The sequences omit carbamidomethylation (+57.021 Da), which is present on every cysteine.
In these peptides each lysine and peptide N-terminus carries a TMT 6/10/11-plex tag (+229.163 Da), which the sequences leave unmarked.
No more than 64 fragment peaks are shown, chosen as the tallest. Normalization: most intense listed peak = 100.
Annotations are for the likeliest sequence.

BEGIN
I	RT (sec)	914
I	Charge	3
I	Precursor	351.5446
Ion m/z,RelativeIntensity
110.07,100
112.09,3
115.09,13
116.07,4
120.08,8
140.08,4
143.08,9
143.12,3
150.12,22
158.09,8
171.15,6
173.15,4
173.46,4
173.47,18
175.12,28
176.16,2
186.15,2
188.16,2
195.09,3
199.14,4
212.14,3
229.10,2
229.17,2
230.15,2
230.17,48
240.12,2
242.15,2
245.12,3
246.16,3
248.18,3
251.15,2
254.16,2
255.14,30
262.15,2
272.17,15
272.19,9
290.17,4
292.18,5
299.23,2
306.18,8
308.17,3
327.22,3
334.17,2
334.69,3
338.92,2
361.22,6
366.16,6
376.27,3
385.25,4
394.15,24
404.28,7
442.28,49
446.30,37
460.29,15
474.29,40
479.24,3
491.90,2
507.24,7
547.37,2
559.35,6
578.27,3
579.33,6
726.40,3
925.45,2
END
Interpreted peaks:
mz,ion
175.12,y_1 +R
272.17,y_2 +P
385.25,y_3 +L
442.28,y_4 +G
579.33,y_5 +H
290.17,y_5^2
726.40,y_6 +F
327.22,b_1 +P
474.29,b_2 +F
306.18,b_3^2 +H
334.69,b_4^2 +G
158.09,y_1-NH3
254.16,y_2-H2O
255.14,y_2-NH3
299.23,a_1
446.30,a_2
195.09,int(HG)
308.17,int(HGL)
110.07,imm H
112.09,imm R-NH3
120.08,imm F
230.17,cleaved tag
Proposed sequence: PFHGLPR
Confidence in the match: very strong
Calculated mass: 1051.6130 Da | Share of listed intensity explained: 64% | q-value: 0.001 | From protein: Protein HIR (CTHT_0040880, G0SA37) | Location: 548-554 | Protein's organism: Chaetomium thermophilum

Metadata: The sample comes from Thermochaetoides thermophila. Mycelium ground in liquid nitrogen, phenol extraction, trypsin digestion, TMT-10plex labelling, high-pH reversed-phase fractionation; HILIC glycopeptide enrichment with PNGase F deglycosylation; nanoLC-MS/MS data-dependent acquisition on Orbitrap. Recorded for this sample: strain: CGMCC 3.17990; material: mycelium; medium: CCM medium; time: 3 days growth; temperature: 30, 50 and 55 °C mixed in one TMT set; fraction: 13. Proteins were cut into peptides with trypsin. Recorded with HCD fragmentation (instrument: Q Exactive Plus).